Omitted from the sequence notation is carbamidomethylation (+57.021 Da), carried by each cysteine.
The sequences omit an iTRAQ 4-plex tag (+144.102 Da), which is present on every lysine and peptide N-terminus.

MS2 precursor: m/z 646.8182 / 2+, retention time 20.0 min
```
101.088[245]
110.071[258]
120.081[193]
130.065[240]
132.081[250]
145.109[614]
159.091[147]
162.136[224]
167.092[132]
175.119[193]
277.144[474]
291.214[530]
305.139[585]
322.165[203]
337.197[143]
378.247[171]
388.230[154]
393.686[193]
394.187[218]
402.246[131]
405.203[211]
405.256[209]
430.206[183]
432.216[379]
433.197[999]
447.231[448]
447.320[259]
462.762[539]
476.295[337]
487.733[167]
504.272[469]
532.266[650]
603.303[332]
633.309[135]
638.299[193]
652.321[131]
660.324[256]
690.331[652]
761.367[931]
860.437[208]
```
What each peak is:
| m/z | ion |
|---|---|
| 145.109 | intact tag |
| 159.091 | immonium W |
| 175.119 | y1 |
| 277.144 | a1 |
| 305.139 | b1 |
| 405.203 | a2 |
| 430.206 | y4-NH3 |
| 433.197 | b2 |
| 447.231 | y4 |
| 504.272 | a3 |
| 532.266 | b3 |
| 603.303 | b4 |
| 633.309 | y5 |
| 638.299 | precursor-NH3^2 |
| 660.324 | b5 |
| 690.331 | y6 |
| 761.367 | y7 |
| 860.437 | y8 |
Call: CQVAGWGSQR (99%)
Modifications: only the fixed ones
Elemental formula: C51[13C]3H85N18[15N]O16S
Matched intensity: 59%
Backbone bonds with an ion: 7 of 9
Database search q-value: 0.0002
Protein: Azurocidin (AZU1, P20160)
Location: 149-158
Organism: Homo sapiens
Measured neutral mass: 1291.622 Da
Order taken from the database: G7-Q9

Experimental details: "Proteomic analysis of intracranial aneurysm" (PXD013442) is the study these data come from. The sample analysed here came from Homo sapiens. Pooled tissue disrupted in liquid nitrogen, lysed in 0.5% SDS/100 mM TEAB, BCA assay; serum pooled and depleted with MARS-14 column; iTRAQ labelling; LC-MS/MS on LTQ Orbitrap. Experimental condition: material: brain vessel tissue; groups in itraq mix: control and three intracranial aneurysm subgroups (pooled). For digestion, trypsin was used. Spectra were recorded on LTQ Orbitrap using HCD fragmentation.